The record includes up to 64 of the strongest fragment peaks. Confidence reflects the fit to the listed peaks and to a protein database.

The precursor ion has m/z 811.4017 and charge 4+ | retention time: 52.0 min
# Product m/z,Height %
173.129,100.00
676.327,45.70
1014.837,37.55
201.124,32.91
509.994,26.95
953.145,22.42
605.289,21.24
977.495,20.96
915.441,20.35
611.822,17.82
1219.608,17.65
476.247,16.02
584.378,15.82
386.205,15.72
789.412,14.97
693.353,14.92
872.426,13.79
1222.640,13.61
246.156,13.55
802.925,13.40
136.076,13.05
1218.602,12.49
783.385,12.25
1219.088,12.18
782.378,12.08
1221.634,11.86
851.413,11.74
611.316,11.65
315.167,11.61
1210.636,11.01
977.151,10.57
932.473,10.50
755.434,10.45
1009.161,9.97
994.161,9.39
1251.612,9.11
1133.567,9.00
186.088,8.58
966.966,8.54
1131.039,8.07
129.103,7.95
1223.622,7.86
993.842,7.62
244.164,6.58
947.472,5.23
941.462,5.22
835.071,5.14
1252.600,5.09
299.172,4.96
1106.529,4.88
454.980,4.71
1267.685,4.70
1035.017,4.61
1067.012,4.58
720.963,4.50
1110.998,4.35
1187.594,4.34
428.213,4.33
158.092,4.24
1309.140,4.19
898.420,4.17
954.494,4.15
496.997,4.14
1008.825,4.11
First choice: TVNALEIELQAQHSM[Oxidation]RDALESTLAETEAR
Confidence: 65%
Other possibilities: TVNALEIELQAQHSMRN[Deamidated]SLESTLAETEAR, 20%
Fragment ions, taking the likeliest candidate: 173.129: a2, 676.327: y6, 1014.837: y27^3+, 201.124: b2, 953.145: y25^3+, 605.289: y5, 977.495: y9, 915.441: y24^3+, 1219.608: y11, 476.247: y4, 386.205: b4, 789.412: y7, 872.426: y23^3+, 246.156: y2, 1218.602: b22-18^2+, 1219.088: b22-17^2+, 315.167: b3, 1251.612: y22^2+, 1133.567: b20^2+, 186.088: int(NA), 966.966: y17^2+, 299.172: int(NAL), 1106.529: y10, 428.213: int(NALE), 158.092: y1-17, 898.420: y16^2+

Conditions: Material from Homo sapiens was analysed. Protease for the digest: trypsin. Which fragmentation method? HCD.